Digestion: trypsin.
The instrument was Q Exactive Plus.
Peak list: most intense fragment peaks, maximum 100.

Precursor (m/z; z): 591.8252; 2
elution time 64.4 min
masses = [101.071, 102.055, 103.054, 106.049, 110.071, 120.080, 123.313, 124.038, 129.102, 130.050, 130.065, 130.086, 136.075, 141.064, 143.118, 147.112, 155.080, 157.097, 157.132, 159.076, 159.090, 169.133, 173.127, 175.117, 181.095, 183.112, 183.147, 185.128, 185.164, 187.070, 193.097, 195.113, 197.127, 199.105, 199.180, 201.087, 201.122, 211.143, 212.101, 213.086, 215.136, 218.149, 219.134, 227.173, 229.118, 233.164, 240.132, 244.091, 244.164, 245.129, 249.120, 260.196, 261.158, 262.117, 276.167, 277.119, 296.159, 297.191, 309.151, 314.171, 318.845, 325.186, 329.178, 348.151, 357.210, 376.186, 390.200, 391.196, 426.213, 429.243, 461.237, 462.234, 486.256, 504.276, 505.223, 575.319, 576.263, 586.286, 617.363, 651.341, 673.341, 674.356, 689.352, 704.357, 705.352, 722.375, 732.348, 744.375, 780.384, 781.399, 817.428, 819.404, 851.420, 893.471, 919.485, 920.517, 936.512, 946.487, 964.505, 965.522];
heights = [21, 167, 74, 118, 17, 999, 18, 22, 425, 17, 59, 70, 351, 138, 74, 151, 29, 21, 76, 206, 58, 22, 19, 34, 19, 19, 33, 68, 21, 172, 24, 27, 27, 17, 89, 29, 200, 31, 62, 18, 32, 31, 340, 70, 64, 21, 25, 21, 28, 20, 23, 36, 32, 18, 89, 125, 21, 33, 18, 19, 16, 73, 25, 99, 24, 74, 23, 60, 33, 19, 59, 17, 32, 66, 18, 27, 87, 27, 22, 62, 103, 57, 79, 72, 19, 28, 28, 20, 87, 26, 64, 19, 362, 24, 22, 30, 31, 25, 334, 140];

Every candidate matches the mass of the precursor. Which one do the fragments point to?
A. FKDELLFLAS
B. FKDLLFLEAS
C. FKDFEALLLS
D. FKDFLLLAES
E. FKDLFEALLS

Answer E: FKDLFEALLS. A count of matched b and y ions gives 4 for A, 5 for B, 7 for C, 4 for D and 10 for E.

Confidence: 99%
Peaks accounted for: [(102.06, "imm(E)"), (106.05, "y1+"), (120.08, "imm(F)"), (201.12, "y2-H2O+"), (219.13, "y2+"), (276.17, "b2+"), (348.15, "int. FEA"), (357.21, "int. KDL"), (376.19, "int. DLF"), (390.20, "int. LFE"), (391.20, "b3+"), (426.21, "b7++"), (461.24, "int. LFEA"), (504.28, "b4+"), (505.22, "int. DLFE"), (651.34, "b5+"), (780.38, "b6+"), (851.42, "b7+"), (936.51, "a8+"), (946.49, "b8-H2O+"), (964.51, "b8+")]